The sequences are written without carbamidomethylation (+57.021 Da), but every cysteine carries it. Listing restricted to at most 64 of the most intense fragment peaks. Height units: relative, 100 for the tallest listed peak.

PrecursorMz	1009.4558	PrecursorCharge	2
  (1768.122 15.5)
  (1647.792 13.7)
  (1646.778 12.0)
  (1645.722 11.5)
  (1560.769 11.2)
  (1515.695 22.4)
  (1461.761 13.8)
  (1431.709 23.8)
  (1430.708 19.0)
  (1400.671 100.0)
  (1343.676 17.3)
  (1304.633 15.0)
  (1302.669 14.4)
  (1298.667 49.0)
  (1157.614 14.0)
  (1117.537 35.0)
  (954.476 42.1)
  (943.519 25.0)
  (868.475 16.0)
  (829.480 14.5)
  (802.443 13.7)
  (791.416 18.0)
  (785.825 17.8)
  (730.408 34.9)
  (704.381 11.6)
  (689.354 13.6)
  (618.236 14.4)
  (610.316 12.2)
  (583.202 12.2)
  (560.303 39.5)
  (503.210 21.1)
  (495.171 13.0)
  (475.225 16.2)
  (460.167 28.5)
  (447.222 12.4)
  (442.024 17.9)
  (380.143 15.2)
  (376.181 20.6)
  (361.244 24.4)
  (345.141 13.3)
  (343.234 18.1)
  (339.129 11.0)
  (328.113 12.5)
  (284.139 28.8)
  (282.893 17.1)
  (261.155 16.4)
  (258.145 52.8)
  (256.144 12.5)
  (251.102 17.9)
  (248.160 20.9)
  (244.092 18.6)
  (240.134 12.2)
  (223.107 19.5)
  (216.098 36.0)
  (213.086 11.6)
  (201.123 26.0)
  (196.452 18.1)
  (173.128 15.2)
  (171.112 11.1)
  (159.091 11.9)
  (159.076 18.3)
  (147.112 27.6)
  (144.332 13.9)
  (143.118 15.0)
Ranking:
1) GTTNEDPWYYSDEVLTK	confident, 99%
Molecular formula: C90H128N20O33; Matched intensity: 33%; Source protein: Uncharacterized protein (A0A671Y9Q5); Position in protein: 463-479; Taxon: Sparus aurata; Measured neutral mass: 2016.897 Da; Residues whose order the peaks leave open: G1-T2, T3-E5, P7-W8, D12-V14
Peaks accounted for: y1 = 147.112, b2 = 159.076, W immonium = 159.091, y2 = 248.160, y3-H2O = 343.234, int. TNE = 345.141, y3 = 361.244, int. TNED = 460.167, int. YSDE = 495.171, b5 = 503.210, b6 = 618.236, y6 = 704.381, y7 = 791.416, y8 = 954.476, y9 = 1117.537, y11 = 1400.671, y12 = 1515.695
Probably mixed in: SLGLSESGEDVNVGILADGGK [z=2] - b2 = 201.123, b3 = 258.145, y3 = 261.155, y4 = 376.181, y5 = 447.222, y6 = 560.303, y8 = 730.408, y9 = 829.480, y10 = 943.519, y12 = 1157.614, y14 = 1343.676, y15 = 1430.708, y17 = 1646.778

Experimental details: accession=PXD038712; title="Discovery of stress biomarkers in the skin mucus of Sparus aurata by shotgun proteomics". Sample from Sparus aurata. Experimental condition: material: skin mucus; treatment: repeated net-handling. For digestion, trypsin was used. Spectra from Q Exactive.